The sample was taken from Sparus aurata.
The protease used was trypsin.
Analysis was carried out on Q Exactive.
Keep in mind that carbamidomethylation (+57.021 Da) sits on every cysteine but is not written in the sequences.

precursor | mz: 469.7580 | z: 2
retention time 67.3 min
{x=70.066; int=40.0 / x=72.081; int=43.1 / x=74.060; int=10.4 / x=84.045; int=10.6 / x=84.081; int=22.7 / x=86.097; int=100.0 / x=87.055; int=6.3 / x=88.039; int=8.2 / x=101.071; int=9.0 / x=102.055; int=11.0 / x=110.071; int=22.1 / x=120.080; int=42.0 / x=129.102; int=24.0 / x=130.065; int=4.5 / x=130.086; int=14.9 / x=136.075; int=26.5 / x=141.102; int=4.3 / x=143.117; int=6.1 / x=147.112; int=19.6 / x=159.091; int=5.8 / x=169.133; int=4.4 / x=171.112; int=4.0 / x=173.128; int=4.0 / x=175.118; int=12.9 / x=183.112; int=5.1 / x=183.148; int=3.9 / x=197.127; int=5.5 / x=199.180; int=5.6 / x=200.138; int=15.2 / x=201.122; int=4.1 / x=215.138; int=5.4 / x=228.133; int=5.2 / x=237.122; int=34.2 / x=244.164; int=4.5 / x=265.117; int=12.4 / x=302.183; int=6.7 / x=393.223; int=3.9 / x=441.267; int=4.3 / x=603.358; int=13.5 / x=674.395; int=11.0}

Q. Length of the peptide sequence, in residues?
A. 8 residues.

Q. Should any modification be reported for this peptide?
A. No, there is none to report.

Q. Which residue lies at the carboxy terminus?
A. Arginine, written R.

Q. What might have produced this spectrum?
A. TYAPIAFR, probability 0.85 / TYAPLAFR, probability 0.10
The I/L forms fit the peaks equally well.

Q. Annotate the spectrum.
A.
y1 +R: 175.118
y3 +AF: 393.223
y5 +PI: 603.358
y5 2+: 302.183
y6 +A: 674.395
b2 +TY: 265.117
a1: 74.060
a2: 237.122
imm P: 70.066
imm L/I: 86.097
imm F: 120.080
imm Y: 136.075

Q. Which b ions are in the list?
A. b2.